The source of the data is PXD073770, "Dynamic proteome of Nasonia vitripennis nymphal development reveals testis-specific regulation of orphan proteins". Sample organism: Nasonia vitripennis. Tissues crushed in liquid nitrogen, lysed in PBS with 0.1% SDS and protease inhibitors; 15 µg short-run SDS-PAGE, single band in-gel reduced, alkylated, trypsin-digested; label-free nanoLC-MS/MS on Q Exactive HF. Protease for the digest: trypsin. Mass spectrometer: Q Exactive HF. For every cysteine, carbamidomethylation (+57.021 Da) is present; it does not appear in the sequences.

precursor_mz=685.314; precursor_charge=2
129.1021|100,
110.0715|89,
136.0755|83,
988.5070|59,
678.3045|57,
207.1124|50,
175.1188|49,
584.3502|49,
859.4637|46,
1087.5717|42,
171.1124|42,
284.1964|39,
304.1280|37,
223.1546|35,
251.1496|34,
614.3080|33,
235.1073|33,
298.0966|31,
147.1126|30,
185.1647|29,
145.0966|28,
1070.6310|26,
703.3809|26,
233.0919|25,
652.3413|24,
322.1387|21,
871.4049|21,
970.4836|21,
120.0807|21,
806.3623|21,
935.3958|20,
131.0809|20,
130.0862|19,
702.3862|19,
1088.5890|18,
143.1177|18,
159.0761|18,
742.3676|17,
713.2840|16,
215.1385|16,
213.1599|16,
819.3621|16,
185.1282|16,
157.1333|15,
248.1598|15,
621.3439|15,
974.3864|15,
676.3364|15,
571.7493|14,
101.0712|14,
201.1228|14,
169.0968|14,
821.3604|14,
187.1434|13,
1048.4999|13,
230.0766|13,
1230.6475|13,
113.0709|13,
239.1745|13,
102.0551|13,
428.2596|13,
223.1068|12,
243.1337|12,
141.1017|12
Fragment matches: 101.0712 -> imm. Q; 102.0551 -> imm. E; 136.0755 -> imm. Y; 175.1188 -> y1; 223.1068 -> a2; 233.0919 -> b2-H2O; 304.1280 -> b3-H2O; 322.1387 -> b3; 614.3080 -> y5-CH4SO; 678.3045 -> y5; 742.3676 -> y6-CH4SO; 806.3623 -> y6; 871.4049 -> y7-CH4SO; 935.3958 -> y7
Proposed peptide: YSALEQPM[Oxidation]QMR
Reliability: low, 55%
Also possible: YSALEQPMQM[Oxidation]R (low, 45%)
Same sequence; the site is what is uncertain.
Precursor neutral mass: 1368.613 Da
Probably co-isolated: VAIVEGNQALQTK, 2+, precursor 685.89. Ions: 147.1126 -> y1; 171.1124 -> b2; 248.1598 -> y2; 284.1964 -> b3; 859.4637 -> y8; 988.5070 -> y9; 1087.5717 -> y10